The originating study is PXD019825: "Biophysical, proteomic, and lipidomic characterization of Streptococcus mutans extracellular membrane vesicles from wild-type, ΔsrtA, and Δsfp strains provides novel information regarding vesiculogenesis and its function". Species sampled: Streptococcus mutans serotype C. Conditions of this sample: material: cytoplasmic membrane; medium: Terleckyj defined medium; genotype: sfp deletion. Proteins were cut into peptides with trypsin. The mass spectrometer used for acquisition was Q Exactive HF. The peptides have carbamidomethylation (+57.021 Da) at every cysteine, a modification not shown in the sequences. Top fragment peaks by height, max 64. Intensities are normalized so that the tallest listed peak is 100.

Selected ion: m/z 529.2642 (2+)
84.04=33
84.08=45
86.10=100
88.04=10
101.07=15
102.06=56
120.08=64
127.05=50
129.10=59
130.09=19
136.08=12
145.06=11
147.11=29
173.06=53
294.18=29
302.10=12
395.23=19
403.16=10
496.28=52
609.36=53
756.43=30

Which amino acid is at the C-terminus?
Lysine (K).

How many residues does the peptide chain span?
9 residues long.

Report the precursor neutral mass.
Mass (neutral) 1056.514 Da, computed as (m/z − 1.00728) × 2.

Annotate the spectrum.
147.11 y(1) +K, 294.18 y(2) +F, 395.23 y(3) +T, 496.28 y(4) +T, 609.36 y(5) +I, 756.43 y(6) +F, 173.06 b(2) +GD, 302.10 b(3) +E, 129.10 y(1)-H2O, 130.09 y(1)-NH3, 145.06 a(2), 84.04 immonium E-H2O, 84.08 immonium K-NH3, 86.10 immonium L/I, 88.04 immonium D, 102.06 immonium E, 120.08 immonium F

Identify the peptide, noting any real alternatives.
GDEFITTFK
Reliability: high

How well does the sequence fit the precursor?
With a calculated m/z of 529.2637, the error comes to +1.0 ppm.

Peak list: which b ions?
b2 and b3.

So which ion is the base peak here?
Peak m/z 86.10 -> immonium L/I: the immonium ion of leucine or isoleucine.

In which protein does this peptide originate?
UDP-N-acetylmuramoylalanine--D-glutamate ligase (murD, Q8DVE3), residues 438 to 446.